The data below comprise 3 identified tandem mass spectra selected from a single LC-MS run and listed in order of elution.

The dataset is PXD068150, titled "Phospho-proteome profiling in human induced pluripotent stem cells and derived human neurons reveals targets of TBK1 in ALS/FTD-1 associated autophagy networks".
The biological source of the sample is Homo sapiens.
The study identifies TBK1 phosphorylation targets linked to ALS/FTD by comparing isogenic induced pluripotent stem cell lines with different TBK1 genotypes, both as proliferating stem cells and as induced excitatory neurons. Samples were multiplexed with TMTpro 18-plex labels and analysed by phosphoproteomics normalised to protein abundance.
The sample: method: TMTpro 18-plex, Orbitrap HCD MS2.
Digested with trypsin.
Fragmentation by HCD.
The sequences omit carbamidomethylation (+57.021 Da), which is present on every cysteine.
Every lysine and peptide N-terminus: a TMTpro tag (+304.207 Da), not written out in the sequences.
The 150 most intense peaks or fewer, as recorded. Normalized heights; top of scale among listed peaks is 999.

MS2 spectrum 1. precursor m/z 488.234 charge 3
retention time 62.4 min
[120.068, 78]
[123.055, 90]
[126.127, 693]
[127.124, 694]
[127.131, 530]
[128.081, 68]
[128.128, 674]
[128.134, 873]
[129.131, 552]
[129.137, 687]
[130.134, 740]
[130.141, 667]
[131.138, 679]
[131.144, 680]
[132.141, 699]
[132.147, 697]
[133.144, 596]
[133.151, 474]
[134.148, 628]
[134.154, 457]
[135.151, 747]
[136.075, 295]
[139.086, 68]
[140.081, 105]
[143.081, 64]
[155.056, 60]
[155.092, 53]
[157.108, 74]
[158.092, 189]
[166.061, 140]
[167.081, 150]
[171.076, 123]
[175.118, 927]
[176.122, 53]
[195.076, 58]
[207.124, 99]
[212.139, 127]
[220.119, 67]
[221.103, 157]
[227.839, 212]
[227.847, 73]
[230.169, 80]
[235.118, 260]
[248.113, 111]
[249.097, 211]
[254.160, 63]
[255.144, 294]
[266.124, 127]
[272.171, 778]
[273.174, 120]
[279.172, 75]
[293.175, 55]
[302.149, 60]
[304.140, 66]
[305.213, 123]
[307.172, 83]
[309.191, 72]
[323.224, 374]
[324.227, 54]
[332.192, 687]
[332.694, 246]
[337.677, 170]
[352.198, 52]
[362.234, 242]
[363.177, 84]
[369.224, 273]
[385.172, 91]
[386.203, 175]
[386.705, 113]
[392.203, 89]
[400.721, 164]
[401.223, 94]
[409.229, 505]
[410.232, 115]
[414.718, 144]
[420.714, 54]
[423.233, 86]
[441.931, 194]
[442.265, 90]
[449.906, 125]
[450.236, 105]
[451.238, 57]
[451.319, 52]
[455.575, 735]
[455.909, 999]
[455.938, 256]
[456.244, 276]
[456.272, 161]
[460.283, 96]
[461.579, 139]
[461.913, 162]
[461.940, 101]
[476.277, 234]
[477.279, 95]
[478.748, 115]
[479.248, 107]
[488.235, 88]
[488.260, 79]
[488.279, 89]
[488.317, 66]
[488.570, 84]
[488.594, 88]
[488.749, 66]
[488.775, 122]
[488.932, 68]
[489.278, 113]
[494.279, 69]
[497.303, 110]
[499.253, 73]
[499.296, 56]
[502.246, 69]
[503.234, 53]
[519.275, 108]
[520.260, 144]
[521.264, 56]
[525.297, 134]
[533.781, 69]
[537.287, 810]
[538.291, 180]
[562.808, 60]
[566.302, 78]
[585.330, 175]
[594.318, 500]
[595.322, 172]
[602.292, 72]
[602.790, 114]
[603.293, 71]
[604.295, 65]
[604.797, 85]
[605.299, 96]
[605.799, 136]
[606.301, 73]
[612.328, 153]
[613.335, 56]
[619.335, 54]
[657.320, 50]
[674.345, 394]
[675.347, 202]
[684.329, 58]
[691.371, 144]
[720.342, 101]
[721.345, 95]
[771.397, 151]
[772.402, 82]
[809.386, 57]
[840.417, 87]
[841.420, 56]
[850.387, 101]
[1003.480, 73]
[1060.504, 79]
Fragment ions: 126.127 -> reporter ion | 127.124 -> reporter ion | 127.131 -> reporter ion | 128.128 -> reporter ion | 128.134 -> reporter ion | 129.131 -> reporter ion | 129.137 -> reporter ion | 130.134 -> reporter ion | 130.141 -> reporter ion | 131.138 -> reporter ion | 131.144 -> reporter ion | 132.141 -> reporter ion | 132.147 -> reporter ion | 133.144 -> reporter ion | 133.151 -> reporter ion | 134.148 -> reporter ion | 134.154 -> reporter ion | 135.151 -> reporter ion | 136.075 -> Imm-Y | 157.108 -> y1-H2O | 158.092 -> y1-NH3 | 175.118 -> y1 | 176.122 -> y1 iso1 | 207.124 -> PH-CO internal | 235.118 -> PH internal | 254.160 -> y2-H2O | 255.144 -> y2-NH3 | 266.124 -> HQ internal | 272.171 -> y2 | 273.174 -> y2 iso1 | 305.213 -> tag ion | 337.677 -> y5^2+ | 362.234 -> b1 | 363.177 -> PHQ internal | 386.203 -> y6^2+ | 386.705 -> y6^2+ iso1 | 392.203 -> y3-NH3 | 409.229 -> y3 | 410.232 -> y3 iso1 | 414.718 -> b5-H3PO4^2+ | 420.714 -> y7-H3PO4^2+ | 455.575 -> parent-H3PO4^3+ | 455.909 -> parent-H3PO4^3+ iso1 | 456.244 -> parent-H3PO4^3+ iso2 | 478.748 -> b6-H3PO4^2+ | 479.248 -> b6-H3PO4^2+ iso1 | 488.235 -> parent^3+ | 497.303 -> a2 | 502.246 -> y8-H3PO4^2+ | 519.275 -> y4-H2O | 520.260 -> y4-NH3 | 521.264 -> y4-NH3 iso1 | 525.297 -> b2 | 537.287 -> y4 | 538.291 -> y4 iso1 | 594.318 -> b3-H3PO4 | 595.322 -> b3-H3PO4 iso1 | 657.320 -> y5-NH3 | 674.345 -> y5 | 675.347 -> y5 iso1 | 691.371 -> b4-H3PO4 | 771.397 -> y6 | 772.402 -> y6 iso1 | 840.417 -> y7-H3PO4 | 841.420 -> y7-H3PO4 iso1 | 1003.480 -> y8-H3PO4
Ranking:
1. GYS[Phospho]PHQHPR, 0.99
Intensity explained: 71%
Bond coverage: 8 of 8
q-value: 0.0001

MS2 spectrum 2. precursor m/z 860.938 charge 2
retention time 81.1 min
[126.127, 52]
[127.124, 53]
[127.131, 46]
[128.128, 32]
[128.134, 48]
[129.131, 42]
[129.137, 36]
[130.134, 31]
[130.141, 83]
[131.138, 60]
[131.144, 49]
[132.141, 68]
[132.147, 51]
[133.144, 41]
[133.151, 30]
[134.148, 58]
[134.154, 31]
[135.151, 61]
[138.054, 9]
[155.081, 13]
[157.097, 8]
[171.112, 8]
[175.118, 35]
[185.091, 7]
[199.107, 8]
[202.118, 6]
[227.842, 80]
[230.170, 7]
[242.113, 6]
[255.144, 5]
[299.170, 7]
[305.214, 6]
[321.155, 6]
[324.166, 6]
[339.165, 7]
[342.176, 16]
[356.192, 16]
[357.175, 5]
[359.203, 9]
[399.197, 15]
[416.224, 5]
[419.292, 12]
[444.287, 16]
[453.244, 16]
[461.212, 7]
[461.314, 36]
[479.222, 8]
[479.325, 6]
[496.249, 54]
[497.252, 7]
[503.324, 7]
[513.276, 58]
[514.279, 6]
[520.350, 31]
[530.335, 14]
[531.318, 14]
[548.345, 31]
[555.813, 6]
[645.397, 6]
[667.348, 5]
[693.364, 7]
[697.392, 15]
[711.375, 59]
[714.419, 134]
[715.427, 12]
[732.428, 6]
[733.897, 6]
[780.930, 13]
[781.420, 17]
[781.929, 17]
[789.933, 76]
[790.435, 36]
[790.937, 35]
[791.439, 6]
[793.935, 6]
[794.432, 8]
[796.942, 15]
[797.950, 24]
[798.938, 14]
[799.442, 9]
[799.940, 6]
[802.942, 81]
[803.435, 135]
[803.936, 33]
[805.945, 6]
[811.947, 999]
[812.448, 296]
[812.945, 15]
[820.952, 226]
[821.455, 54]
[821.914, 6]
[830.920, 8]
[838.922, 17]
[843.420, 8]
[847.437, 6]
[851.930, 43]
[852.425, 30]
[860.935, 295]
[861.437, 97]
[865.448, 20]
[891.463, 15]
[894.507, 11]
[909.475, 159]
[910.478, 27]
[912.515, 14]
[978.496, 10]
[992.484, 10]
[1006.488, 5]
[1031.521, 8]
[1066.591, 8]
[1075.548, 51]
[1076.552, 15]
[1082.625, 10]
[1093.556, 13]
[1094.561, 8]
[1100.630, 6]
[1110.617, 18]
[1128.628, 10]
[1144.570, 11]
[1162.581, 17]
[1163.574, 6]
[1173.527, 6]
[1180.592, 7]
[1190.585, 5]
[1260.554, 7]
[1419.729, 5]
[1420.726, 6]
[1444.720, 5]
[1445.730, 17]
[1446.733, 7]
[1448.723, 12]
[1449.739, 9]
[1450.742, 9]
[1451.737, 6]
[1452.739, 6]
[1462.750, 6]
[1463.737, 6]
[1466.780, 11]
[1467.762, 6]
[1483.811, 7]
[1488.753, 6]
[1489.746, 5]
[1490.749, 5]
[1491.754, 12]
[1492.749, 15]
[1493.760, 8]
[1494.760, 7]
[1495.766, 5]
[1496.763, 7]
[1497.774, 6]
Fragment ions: 126.127 -> reporter ion | 127.124 -> reporter ion | 127.131 -> reporter ion | 128.128 -> reporter ion | 128.134 -> reporter ion | 129.131 -> reporter ion | 129.137 -> reporter ion | 130.134 -> reporter ion | 130.141 -> reporter ion | 131.138 -> reporter ion | 131.144 -> reporter ion | 132.141 -> reporter ion | 132.147 -> reporter ion | 133.144 -> reporter ion | 133.151 -> reporter ion | 134.148 -> reporter ion | 134.154 -> reporter ion | 135.151 -> reporter ion | 155.081 -> PG internal | 157.097 -> SP-CO internal | 171.112 -> PT-CO internal | 175.118 -> y1 | 185.091 -> SP internal | 199.107 -> PT internal | 242.113 -> GPS internal | 305.214 -> tag ion | 339.165 -> PGPS internal | 342.176 -> y3-NH3 | 356.192 -> y7^2+ | 359.203 -> y3 | 399.197 -> y4-NH3 | 416.224 -> y4 | 461.314 -> b1 | 496.249 -> y5-NH3 | 497.252 -> y5-NH3 iso1 | 513.276 -> y5 | 514.279 -> y5 iso1 | 520.350 -> a2 | 530.335 -> b2-H2O | 531.318 -> b2-NH3 | 548.345 -> b2 | 555.813 -> b8-H3PO4^2+ | 645.397 -> b3 | 693.364 -> y7-H2O | 711.375 -> y7 | 714.419 -> b4-H3PO4 | 715.427 -> b4-H3PO4 iso1 | 811.947 -> parent-H3PO4^2+ | 812.448 -> parent-H3PO4^2+ iso1 | 812.945 -> parent-H3PO4^2+ iso2 | 851.930 -> parent-H2O^2+ | 852.425 -> parent-H2O^2+ iso1 | 860.935 -> parent^2+ | 861.437 -> parent^2+ iso1 | 891.463 -> y9-H2O | 909.475 -> y9 | 910.478 -> y9 iso1 | 912.515 -> b6-H3PO4 | 978.496 -> y10-H3PO4 | 992.484 -> b6-H2O | 1075.548 -> y11-H3PO4 | 1076.552 -> y11-H3PO4 iso1 | 1110.617 -> b8-H3PO4 | 1162.581 -> y12-H3PO4 | 1163.574 -> y12-H3PO4 iso1 | 1173.527 -> y11 | 1190.585 -> b8-H2O | 1260.554 -> y12
Ranking:
1. RSPS[Phospho]PTPTPGPSR, 0.98
Intensity explained: 72%
Bond coverage: 9 of 12
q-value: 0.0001

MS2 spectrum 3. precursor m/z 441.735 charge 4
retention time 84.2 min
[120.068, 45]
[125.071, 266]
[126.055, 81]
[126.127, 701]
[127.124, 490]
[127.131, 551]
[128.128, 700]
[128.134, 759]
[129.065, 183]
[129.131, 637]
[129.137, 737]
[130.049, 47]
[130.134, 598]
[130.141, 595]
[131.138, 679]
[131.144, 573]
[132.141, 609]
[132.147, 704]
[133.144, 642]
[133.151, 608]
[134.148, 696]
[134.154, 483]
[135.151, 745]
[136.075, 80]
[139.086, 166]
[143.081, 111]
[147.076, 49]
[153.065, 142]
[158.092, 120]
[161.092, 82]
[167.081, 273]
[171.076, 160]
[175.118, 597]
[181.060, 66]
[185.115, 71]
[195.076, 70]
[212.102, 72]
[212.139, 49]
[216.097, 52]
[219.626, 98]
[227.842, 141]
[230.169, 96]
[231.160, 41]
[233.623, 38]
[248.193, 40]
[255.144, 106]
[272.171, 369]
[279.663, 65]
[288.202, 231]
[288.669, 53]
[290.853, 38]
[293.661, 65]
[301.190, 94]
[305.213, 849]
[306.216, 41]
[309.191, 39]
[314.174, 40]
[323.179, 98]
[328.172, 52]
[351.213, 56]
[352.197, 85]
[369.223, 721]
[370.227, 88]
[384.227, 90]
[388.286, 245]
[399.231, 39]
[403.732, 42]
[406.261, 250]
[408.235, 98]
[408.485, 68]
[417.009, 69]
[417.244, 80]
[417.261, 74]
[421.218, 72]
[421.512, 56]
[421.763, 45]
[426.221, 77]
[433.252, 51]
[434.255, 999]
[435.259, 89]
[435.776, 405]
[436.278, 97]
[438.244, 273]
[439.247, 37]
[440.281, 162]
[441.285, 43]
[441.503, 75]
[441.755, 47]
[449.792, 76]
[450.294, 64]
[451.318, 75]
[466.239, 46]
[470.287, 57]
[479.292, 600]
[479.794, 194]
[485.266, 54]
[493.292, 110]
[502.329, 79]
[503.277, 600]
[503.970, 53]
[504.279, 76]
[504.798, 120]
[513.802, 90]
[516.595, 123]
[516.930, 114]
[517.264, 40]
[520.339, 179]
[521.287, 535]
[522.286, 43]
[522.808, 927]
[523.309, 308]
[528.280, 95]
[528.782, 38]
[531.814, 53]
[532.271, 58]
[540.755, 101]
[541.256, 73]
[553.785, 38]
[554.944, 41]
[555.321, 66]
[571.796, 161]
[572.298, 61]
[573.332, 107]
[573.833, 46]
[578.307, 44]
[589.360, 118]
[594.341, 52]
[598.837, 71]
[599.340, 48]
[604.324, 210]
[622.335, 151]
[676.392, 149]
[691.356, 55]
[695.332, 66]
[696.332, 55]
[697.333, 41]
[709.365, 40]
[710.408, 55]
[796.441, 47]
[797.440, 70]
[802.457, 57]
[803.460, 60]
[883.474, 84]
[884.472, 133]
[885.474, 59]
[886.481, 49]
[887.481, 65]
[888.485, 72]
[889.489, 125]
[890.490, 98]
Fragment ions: 126.127 -> reporter ion | 127.124 -> reporter ion | 127.131 -> reporter ion | 128.128 -> reporter ion | 128.134 -> reporter ion | 129.131 -> reporter ion | 129.137 -> reporter ion | 130.134 -> reporter ion | 130.141 -> reporter ion | 131.138 -> reporter ion | 131.144 -> reporter ion | 132.141 -> reporter ion | 132.147 -> reporter ion | 133.144 -> reporter ion | 133.151 -> reporter ion | 134.148 -> reporter ion | 134.154 -> reporter ion | 135.151 -> reporter ion | 158.092 -> y1-NH3 | 175.118 -> y1 | 185.115 -> y3^2+ | 219.626 -> y4-H3PO4^2+ | 255.144 -> y2-NH3 | 272.171 -> y2 | 305.213 -> tag ion | 306.216 -> tag ion iso1 | 351.213 -> y3-H2O | 352.197 -> y3-NH3 | 369.223 -> y3 | 370.227 -> y3 iso1 | 406.261 -> a1 | 417.244 -> parent-H3PO4^4+ | 434.255 -> b1 | 435.259 -> b1 iso1 | 435.776 -> y5-H3PO4^2+ | 436.278 -> y5-H3PO4^2+ iso1 | 438.244 -> y4-H3PO4 | 439.247 -> y4-H3PO4 iso1 | 479.292 -> y6-H3PO4^2+ | 479.794 -> y6-H3PO4^2+ iso1 | 493.292 -> a2 | 502.329 -> SK-H2O internal | 503.277 -> b2-H2O | 504.279 -> b2-H2O iso1 | 520.339 -> SK internal | 521.287 -> b2 | 522.286 -> b2 iso1 | 522.808 -> y7-H3PO4^2+ | 523.309 -> y7-H3PO4^2+ iso1 | 528.280 -> y6^2+ | 528.782 -> y6^2+ iso1 | 571.796 -> y7^2+ | 572.298 -> y7^2+ iso1 | 573.332 -> y8-H3PO4^2+ | 573.833 -> y8-H3PO4^2+ iso1 | 594.341 -> a3 | 604.324 -> b3-H2O | 622.335 -> b3 | 691.356 -> b4-H2O | 709.365 -> b4
Ranking:
1. ESTSSKS[Phospho]PPR, 0.99
Intensity explained: 75%
Bond coverage: 7 of 9
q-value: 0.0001